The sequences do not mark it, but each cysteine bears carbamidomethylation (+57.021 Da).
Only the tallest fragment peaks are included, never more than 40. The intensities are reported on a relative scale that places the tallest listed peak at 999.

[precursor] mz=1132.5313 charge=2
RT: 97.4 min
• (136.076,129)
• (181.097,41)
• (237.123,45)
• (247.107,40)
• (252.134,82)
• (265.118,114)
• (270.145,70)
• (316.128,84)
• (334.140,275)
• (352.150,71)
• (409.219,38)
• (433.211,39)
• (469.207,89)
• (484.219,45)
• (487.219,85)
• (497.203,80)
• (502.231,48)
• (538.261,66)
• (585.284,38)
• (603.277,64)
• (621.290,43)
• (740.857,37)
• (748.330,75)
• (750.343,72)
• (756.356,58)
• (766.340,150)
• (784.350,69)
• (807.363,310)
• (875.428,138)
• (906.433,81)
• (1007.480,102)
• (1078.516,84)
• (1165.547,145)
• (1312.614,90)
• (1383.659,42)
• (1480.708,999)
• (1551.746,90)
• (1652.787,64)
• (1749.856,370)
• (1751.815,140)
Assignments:
409.219	y3
538.261	y4
750.343	y6
807.363	y7
906.433	y8
1007.480	y9
1078.516	y10
1165.547	y11
1312.614	y12
1383.659	y13
1480.708	y14
740.857	y14++
1551.746	y15
1652.787	y16
1749.856	y17
875.428	y17++
265.118	b2
352.150	b3
784.350	b7
247.107	b2-H2O
334.140	b3-H2O
497.203	b4-H2O
766.340	b7-H2O
237.123	a2
756.356	a7
252.134	int. PTA-H2O
270.145	int. PTA
433.211	int. YPTA
136.076	imm. Y
Assignment: YTSYPTAPAFSATVGPDEYAR, secure, 99%
Mods: none
Molecular formula: C103H146N24O34
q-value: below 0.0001
Order not fixed by the main ion series: Y1-T2, P16-D17, Y19-R21

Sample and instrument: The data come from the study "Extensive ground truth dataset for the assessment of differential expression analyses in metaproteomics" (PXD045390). The digestion used trypsin. Recorded with HCD fragmentation (instrument: Orbitrap Exploris 480).